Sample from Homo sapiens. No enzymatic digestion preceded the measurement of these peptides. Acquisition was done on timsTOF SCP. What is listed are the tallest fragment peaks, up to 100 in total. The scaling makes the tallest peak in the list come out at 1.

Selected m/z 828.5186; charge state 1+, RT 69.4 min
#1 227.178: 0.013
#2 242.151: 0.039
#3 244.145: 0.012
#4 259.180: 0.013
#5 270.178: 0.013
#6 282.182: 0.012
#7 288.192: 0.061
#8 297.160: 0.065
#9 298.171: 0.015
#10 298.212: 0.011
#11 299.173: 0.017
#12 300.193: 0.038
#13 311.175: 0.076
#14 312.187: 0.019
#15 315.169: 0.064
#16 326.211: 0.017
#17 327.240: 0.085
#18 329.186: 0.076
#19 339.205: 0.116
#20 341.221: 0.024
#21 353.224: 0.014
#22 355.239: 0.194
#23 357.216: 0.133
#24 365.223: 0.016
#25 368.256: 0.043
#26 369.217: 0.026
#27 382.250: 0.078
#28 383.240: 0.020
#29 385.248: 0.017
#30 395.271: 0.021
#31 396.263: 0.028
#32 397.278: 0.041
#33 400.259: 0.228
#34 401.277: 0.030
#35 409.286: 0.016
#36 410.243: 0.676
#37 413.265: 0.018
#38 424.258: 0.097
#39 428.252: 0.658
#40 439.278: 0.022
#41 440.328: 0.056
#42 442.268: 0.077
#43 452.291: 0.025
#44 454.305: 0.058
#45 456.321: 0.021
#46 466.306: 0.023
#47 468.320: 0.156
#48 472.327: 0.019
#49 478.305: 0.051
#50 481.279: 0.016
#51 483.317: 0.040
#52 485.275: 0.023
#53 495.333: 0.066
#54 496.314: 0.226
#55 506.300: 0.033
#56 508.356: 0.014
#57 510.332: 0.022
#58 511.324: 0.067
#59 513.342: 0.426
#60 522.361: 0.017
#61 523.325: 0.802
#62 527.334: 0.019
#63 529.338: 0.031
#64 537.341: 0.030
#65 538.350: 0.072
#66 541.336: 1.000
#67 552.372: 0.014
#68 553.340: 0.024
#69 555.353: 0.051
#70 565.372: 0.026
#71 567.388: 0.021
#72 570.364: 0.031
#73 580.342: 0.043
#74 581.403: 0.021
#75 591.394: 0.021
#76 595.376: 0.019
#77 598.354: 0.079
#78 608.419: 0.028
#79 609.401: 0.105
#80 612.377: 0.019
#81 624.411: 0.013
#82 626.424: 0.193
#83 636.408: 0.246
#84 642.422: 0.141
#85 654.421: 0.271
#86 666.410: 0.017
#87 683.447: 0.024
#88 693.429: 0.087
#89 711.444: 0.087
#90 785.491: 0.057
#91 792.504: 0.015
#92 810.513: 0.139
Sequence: SVLGALIGV (confident)
Precursor mass error: -0.4 ppm; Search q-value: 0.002; From protein: Mitochondrial potassium channel (CCDC51, Q96ER9); Location: 208-216; Precursor neutral mass: 827.511 Da; Residues whose order the peaks leave open: S1-V2
Peak identities: 541.34 -> b6, 523.33 -> b6-18, 410.24 -> b5-18, 428.25 -> b5, 513.34 -> a6, 654.42 -> b7, 636.41 -> b7-18, 400.26 -> a5, 355.24 -> internal LGAL, 626.42 -> a7, 642.42 -> y7, 810.51 -> precursor-18, 357.22 -> b4, 339.21 -> b4-18, 693.43 -> b8-18, 711.44 -> b8, 288.19 -> y3, 242.15 -> internal LGA, 300.19 -> b3, 529.34 -> y6, 401.28 -> y4, 683.45 -> a8, 341.22 -> internal VLGA, 227.18 -> internal LI, 270.18 -> y3-18, 298.21 -> internal ALI